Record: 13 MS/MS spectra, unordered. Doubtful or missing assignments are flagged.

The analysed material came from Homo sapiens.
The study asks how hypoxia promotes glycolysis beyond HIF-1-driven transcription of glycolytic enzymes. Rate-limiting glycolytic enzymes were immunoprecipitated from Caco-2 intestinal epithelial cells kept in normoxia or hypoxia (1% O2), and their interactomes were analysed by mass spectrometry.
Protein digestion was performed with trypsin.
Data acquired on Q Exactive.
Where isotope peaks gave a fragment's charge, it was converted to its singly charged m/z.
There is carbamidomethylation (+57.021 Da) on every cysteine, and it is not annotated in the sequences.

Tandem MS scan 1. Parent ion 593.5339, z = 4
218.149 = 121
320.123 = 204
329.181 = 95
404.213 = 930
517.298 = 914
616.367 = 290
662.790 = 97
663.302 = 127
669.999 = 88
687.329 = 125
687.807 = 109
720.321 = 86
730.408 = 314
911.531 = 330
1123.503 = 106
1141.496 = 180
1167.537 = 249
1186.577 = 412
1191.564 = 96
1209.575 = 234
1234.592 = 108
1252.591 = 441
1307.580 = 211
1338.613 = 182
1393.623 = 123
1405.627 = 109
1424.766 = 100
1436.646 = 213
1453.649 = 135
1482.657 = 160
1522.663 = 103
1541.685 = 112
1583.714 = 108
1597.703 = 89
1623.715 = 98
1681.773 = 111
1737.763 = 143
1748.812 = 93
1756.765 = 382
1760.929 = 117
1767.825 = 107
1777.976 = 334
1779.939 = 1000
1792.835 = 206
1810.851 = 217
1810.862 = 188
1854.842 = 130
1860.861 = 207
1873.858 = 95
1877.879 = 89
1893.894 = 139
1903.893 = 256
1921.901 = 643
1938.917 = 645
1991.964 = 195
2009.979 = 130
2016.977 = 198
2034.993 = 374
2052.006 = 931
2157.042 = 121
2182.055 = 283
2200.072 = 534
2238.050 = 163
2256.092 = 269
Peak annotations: -
Putative peptide: none found
Observed mass: 2370.106 Da

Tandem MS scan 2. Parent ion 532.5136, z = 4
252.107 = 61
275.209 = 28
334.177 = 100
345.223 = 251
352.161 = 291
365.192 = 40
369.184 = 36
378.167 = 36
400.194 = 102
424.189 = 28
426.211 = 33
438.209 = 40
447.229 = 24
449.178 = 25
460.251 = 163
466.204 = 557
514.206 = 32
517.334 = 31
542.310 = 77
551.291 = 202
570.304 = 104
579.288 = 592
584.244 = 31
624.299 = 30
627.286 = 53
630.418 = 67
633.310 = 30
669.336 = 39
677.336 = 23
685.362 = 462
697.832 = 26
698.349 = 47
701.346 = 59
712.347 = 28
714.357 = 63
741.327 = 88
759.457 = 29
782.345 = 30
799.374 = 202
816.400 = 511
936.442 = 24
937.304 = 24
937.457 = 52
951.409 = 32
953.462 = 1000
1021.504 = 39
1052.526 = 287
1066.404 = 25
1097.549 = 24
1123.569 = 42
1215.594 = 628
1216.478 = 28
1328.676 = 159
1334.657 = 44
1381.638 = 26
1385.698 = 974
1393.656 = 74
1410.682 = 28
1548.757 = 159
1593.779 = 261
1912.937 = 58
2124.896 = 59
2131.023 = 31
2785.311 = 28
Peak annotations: int(HN) = 252.107, y(7)-H2O(2+) = 334.177, y(3) = 345.223, b(3) = 352.161, int(HNI) = 365.192, b(7)(2+) = 400.194, a(4) = 438.209, b(4)-NH3 = 449.178, y(4) = 460.251, b(4) = 466.204, a(5) = 551.291, b(5) = 579.288, y(7) = 685.362, b(7)-NH3 = 782.345, b(7) = 799.374, y(8) = 816.400, y(9)-NH3 = 936.442, y(9) = 953.462, y(10) = 1052.526, y(11) = 1215.594, y(12) = 1328.676, y(13) = 1385.698, y(14) = 1548.757, y(17) = 1912.937
Putative peptide: DVHNIYGLYVHMAT[Dehydrated]ADGLR
Match probability: 85%
Alternative assignments: none of these (15%)
PTMs: dehydration on T14 | Formula: C95H143N27O27S | Calculated monoisotopic mass: 2126.0367 Da | Precursor error: -5.4 ppm | Observed mass: 2126.025 Da

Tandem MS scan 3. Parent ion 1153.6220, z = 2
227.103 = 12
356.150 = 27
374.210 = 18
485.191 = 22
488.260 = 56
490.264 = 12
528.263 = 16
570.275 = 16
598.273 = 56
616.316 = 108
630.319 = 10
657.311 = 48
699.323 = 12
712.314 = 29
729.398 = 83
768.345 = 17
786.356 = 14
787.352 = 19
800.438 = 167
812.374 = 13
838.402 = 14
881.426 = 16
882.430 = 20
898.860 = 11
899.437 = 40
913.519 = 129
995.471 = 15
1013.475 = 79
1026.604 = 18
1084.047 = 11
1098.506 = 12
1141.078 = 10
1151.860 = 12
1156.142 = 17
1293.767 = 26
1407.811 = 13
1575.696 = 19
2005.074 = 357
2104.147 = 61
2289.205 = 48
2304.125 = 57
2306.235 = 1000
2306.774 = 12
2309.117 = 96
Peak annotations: int(PE) = 227.103, y(3) = 374.210, int(PEEE) = 485.191, y(4) = 488.260, b(5) = 528.263, int(PEEEL) = 598.273, y(5) = 616.316, b(6) = 657.311, int(PEEELN) = 712.314, y(6) = 729.398, b(7)-H2O = 768.345, b(7) = 786.356, y(7) = 800.438, b(8)-H2O = 881.426, b(8) = 899.437, y(8) = 913.519, b(9)-H2O = 995.471, b(9) = 1013.475, y(9) = 1026.604, y(11) = 1293.767, y(12) = 1407.811, y(17) = 2005.074, y(18) = 2104.147, precursor = 2306.235
Putative peptide: TTVPEEELNPK[Acetyl]ILALQNAQR
Match probability: 90%
PTMs: acetylation on K11 | Formula: C100H168N28O34 | Calculated monoisotopic mass: 2305.2278 Da | Precursor error: +0.7 ppm | Observed mass: 2305.229 Da

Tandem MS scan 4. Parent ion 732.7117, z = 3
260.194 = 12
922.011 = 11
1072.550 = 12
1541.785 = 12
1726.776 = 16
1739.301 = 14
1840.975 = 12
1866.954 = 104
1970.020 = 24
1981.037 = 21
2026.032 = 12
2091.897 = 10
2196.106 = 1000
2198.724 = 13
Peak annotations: y(2) = 260.194, y(14) = 1541.785, b(16) = 1726.776, y(17) = 1866.954, precursor = 2196.106
Putative peptide: SELPLDPLPVPTEEGNPLLK + a calcium ion in place of two protons (+37.947 Da) (site open)
Match probability: 30%
Alternative assignments: none of these (70%)
Observed mass: 2195.113 Da

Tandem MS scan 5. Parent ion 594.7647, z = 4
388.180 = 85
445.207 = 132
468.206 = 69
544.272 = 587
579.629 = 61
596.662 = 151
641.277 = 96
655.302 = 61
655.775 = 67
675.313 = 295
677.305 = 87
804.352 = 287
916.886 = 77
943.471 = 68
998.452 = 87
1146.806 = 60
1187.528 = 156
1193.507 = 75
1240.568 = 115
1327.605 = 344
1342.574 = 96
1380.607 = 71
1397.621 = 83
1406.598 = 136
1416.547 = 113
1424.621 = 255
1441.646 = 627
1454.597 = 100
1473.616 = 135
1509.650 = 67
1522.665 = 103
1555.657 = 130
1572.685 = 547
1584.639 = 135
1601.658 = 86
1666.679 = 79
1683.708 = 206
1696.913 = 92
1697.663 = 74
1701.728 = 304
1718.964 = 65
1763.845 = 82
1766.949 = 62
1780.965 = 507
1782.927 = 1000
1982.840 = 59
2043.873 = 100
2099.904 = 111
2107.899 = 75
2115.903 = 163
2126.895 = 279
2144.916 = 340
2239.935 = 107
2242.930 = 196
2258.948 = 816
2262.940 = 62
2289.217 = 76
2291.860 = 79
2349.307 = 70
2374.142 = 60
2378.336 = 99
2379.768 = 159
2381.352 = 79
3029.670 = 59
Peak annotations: b(4) = 388.180, b(5) = 445.207, b(9)(2+) = 468.206, b(6) = 544.272, y(12)-H2O(2+) = 655.302, b(7) = 675.313, b(8) = 804.352, y(16)(2+) = 916.886, y(9)-NH3 = 943.471, y(11) = 1240.568, y(12) = 1327.605, b(13) = 1416.547, y(13)-NH3 = 1424.621, y(13) = 1441.646, y(14)-NH3 = 1555.657, y(14) = 1572.685, b(15) = 1584.639, y(15)-H2O = 1683.708, y(15) = 1701.728, b(19) = 2043.873, b(20)-H2O = 2126.895, b(20) = 2144.916, b(21) = 2258.948
Putative peptide: SGKDGVMEMNSIEPAKETTTNV with a calcium ion in place of two protons (+37.947 Da) (unlocalised)
Match probability: 90%
Observed mass: 2375.030 Da

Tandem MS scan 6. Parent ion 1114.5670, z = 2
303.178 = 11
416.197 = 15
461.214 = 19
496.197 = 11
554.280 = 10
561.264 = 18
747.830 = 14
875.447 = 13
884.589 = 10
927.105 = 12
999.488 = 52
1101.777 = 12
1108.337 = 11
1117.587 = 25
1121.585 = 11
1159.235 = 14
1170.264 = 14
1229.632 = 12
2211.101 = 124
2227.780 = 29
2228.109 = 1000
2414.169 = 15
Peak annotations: y(2) = 303.178, b(4) = 461.214, y(4) = 561.264, y(14)-H2O(2+) = 875.447, y(8) = 999.488, b(10) = 1229.632, precursor = 2228.109
Putative peptide: QNAFYEILHLPNLNEEQR
Match probability: 60%
Alternative assignments: none of these (40%)
Observed mass: 2227.119 Da

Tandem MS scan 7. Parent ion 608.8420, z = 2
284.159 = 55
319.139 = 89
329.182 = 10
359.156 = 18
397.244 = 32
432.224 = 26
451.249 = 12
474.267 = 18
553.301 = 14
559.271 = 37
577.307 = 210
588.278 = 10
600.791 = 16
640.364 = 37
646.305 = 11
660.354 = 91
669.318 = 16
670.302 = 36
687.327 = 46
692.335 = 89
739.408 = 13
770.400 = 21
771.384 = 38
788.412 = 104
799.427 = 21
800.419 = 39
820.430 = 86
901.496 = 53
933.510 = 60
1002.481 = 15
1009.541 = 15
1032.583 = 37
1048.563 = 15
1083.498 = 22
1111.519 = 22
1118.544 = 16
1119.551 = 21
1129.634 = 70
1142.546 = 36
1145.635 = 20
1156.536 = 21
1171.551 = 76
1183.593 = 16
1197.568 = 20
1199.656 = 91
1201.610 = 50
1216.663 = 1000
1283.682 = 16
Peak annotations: b(3) = 284.159, b(4) = 397.244, y(5) = 577.307, b(6) = 640.364, y(6) = 692.335, y(7) = 820.430, y(8) = 933.510, y(9) = 1032.583, y(10) = 1129.634, precursor = 1216.663
Putative peptide: SPVLKDPASFR
Match probability: 99%
PTMs: none | Formula: C55H89N15O16 | Calculated monoisotopic mass: 1215.6612 Da | Precursor error: +6.8 ppm | Observed mass: 1215.669 Da | Peptide ends: one end was not made by the enzyme

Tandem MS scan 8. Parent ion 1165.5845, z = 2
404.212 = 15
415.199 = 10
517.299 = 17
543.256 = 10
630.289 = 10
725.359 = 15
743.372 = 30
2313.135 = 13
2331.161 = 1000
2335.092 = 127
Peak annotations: y(4) = 404.212, b(4)-NH3 = 415.199, y(5) = 517.299, b(5)-NH3 = 543.256, b(6)-NH3 = 630.289, b(7)-NH3 = 743.372
Putative peptide: NGFIQSLKDDPSQST[Dehydrated]NVLGEAK
Match probability: 10%
Alternative assignments: NGFIQSLKDDPS[Dehydrated]QSTNVLGEAK (10%); NGFIQSLKDDPSQS[Dehydrated]TNVLGEAK (10%); none of these (70%)
Localization is not certain.
Observed mass: 2329.154 Da

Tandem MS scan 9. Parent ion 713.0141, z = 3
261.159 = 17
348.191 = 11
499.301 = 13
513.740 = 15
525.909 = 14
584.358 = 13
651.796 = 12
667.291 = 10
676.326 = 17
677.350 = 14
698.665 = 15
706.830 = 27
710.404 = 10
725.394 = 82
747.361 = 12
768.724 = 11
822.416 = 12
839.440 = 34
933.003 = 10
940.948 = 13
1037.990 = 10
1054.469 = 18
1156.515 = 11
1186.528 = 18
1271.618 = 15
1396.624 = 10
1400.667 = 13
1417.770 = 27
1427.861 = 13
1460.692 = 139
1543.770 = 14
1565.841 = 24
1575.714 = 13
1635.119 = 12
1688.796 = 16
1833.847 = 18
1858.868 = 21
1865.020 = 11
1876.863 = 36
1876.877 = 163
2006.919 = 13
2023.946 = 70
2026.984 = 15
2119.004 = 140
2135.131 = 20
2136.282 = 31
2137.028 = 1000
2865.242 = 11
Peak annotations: b(2) = 261.159, b(3) = 348.191, y(4) = 499.301, b(6) = 677.350, y(6) = 725.394, y(7)-NH3 = 822.416, y(7) = 839.440, b(9) = 1054.469, y(12) = 1460.692, y(13) = 1575.714, y(14) = 1688.796, y(16)-H2O = 1858.868, y(16) = 1876.877, y(17)-NH3 = 2006.919, y(17) = 2023.946, precursor = 2137.028
Putative peptide: LFSTLDPELMLNPENLPR and a calcium ion in place of two protons (+37.947 Da), position not fixed by the fragments
Match probability: 90%
Observed mass: 2136.020 Da

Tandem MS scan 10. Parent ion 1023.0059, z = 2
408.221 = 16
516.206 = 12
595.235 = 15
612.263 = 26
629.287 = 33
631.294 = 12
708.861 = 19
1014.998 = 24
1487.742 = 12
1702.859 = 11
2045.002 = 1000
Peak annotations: y(3) = 408.221, b(6)-NH3 = 612.263, b(6) = 629.287, y(12)(2+) = 708.861, y(13) = 1487.742, y(15) = 1702.859, precursor = 2045.002
Putative peptide: LNDSQAPK[Formyl]ADAQQNKFNK
Match probability: 25%
Alternative assignments: LNDSQAPKADAQQNK[Formyl]FNK (10%); none of these (65%)
Localization is not certain.
Observed mass: 2043.997 Da

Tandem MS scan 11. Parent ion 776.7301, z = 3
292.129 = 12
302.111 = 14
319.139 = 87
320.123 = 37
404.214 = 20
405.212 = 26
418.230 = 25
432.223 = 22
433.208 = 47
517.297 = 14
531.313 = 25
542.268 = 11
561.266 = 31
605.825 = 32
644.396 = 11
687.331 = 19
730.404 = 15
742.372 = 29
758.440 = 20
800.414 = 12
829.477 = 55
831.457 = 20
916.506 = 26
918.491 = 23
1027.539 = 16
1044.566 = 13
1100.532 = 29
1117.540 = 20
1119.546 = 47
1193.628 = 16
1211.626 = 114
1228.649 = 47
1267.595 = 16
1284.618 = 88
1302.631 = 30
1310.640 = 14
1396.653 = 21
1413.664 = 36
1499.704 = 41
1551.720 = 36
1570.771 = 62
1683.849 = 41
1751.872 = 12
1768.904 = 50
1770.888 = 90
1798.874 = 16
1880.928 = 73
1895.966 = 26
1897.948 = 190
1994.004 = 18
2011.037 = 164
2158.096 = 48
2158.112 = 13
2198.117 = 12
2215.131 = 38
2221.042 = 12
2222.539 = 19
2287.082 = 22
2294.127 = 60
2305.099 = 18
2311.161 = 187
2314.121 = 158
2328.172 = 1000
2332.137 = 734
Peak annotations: b(3)-NH3 = 302.111, b(3) = 319.139, y(4) = 418.230, b(4) = 432.223, y(5) = 531.313, b(5)-H2O = 542.268, y(12)-H2O(2+) = 605.825, y(6) = 644.396, y(7) = 758.440, y(8) = 829.477, y(9) = 916.506, y(10)-NH3 = 1027.539, y(10) = 1044.566, b(10) = 1100.532, y(12)-NH3 = 1211.626, y(12) = 1228.649, b(12)-NH3 = 1267.595, b(12) = 1284.618, b(14) = 1499.704, y(17)-NH3 = 1751.872, y(17) = 1768.904, precursor = 2328.172
Putative peptide: NGFIQS[Dehydrated]LKDDPSQSANLLAEAK
Match probability: 45%
Alternative assignments: NGFIQSLKDD[Dehydrated]PSQSANLLAEAK (20%); NGFIQSLKD[Dehydrated]DPSQSANLLAEAK (20%); none of these (15%)
Localization is not certain.
Observed mass: 2327.168 Da

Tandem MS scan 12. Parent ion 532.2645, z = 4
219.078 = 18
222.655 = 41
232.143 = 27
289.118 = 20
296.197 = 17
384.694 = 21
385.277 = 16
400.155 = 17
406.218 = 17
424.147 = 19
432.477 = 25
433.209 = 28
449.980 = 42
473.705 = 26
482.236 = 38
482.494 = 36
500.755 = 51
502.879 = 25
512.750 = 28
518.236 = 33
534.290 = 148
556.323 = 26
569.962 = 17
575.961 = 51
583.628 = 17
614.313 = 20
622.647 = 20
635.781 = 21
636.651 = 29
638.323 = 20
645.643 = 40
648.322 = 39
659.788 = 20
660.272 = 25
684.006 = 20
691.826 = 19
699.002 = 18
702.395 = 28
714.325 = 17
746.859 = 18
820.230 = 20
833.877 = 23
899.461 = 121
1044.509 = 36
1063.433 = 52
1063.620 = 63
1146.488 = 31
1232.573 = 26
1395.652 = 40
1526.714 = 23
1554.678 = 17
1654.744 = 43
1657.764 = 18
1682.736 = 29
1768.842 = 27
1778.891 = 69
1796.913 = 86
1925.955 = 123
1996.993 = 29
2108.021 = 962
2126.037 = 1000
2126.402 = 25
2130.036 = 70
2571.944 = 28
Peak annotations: y(3)(2+) = 222.655, y(14)(4+) = 449.980, y(4)-NH3 = 556.323, y(13)(3+) = 575.961, a(14) = 1654.744, b(14) = 1682.736, y(14)-H2O = 1778.891, y(14) = 1796.913, y(15) = 1925.955, y(16) = 1996.993, precursor = 2126.037
Putative peptide: EAEAAIYHLQLFEELRR + a calcium ion in place of two protons (+37.947 Da) (site open)
Match probability: 40%
Alternative assignments: none of these (60%)
Observed mass: 2125.029 Da

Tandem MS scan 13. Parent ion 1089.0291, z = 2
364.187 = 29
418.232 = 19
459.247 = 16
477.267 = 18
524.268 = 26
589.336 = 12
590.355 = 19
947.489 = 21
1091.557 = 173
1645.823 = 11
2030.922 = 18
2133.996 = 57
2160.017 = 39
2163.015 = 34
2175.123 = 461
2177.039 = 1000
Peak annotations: b(3) = 364.187, b(4) = 477.267, y(4) = 524.268, b(5) = 590.355, b(17) = 2030.922, precursor = 2177.039
Putative peptide: YISLIYTNYEAGKDDYVK + a sodium ion in place of a proton (+21.982 Da) (site open)
Match probability: 40%
Alternative assignments: none of these (60%)
Observed mass: 2176.044 Da